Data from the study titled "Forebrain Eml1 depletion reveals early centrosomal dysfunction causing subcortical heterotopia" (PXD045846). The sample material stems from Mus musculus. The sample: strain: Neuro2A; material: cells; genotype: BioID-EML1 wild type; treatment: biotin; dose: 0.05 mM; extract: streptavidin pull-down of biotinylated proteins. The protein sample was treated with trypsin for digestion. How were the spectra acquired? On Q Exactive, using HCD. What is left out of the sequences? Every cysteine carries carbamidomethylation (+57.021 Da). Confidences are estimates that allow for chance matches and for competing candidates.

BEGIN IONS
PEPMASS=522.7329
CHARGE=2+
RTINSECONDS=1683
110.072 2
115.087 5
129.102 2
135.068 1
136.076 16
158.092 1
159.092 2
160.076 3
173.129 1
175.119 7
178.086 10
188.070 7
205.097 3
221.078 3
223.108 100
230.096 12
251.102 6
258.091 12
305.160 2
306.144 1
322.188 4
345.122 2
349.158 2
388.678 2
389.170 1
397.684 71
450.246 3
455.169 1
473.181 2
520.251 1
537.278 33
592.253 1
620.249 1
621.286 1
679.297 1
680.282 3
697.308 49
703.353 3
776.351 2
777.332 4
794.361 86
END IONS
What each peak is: 175.12: y1 | 322.19: y2 | 450.25: y3 | 537.28: y4 | 697.31: y5 | 349.16: y5++ | 794.36: y6 | 397.68: y6++ | 251.10: b2 | 158.09: y1-NH3 | 305.16: y2-NH3 | 520.25: y4-NH3 | 679.30: y5-H2O | 680.28: y5-NH3 | 776.35: y6-H2O | 777.33: y6-NH3 | 388.68: y6-H2O++ | 389.17: y6-NH3++ | 223.11: a2 | 230.10: PC-CO internal | 258.09: PC internal | 345.12: PCS internal | 473.18: PCSQ internal | 620.25: PCSQF internal | 136.08: Y immonium
Interpretation: SYPCSQFR (confidence 0.99)
Modifications: only the fixed ones; Chemical formula: C45H65N13O14S; Calculated monoisotopic mass: 1043.4495 Da; Error: +1.7 ppm; Explained intensity: 90%; Protein: Echinoderm microtubule-associated protein-like 1 (Eml1, Q05BC3); Protein positions: 766-773; Species: Mus musculus